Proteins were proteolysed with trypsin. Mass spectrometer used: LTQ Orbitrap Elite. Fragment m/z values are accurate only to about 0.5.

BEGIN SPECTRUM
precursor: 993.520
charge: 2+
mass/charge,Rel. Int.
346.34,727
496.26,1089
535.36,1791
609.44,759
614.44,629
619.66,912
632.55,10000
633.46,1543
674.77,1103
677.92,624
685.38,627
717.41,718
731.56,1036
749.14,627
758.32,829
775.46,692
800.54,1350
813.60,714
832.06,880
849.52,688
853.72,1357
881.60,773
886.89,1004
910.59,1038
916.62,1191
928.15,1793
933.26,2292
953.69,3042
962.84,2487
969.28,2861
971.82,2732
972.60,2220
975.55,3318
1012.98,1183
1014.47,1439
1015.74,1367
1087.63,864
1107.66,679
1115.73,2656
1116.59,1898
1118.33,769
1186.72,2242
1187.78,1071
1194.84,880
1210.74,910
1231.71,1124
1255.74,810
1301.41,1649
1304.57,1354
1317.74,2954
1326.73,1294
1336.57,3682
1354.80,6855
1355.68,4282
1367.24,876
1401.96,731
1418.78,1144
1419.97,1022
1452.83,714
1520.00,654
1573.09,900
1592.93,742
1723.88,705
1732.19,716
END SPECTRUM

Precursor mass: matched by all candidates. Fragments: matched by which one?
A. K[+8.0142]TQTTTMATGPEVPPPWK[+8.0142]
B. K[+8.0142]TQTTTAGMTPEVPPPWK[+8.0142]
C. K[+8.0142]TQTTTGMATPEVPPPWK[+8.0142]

A = K[+8.0142]TQTTTMATGPEVPPPWK[+8.0142]. Matched b and y ions: 15 for A, 11 for B and 11 for C.

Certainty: 99%
What each peak is: [(535.36, "y4"), (614.44, "y5-H2O"), (632.55, "y5"), (633.46, "y5 iso1"), (677.92, "b13++"), (717.41, "b14-H2O++"), (731.56, "y6"), (800.54, "b7"), (916.62, "b17++ or y17-H2O++"), (972.60, "b9"), (1115.73, "y10"), (1116.59, "y10 iso1"), (1186.72, "y11"), (1187.78, "y11 iso1"), (1255.74, "b12"), (1317.74, "y12"), (1326.73, "a13"), (1354.80, "b13"), (1355.68, "b13 iso1"), (1418.78, "y13"), (1419.97, "y13 iso1"), (1520.00, "y14")]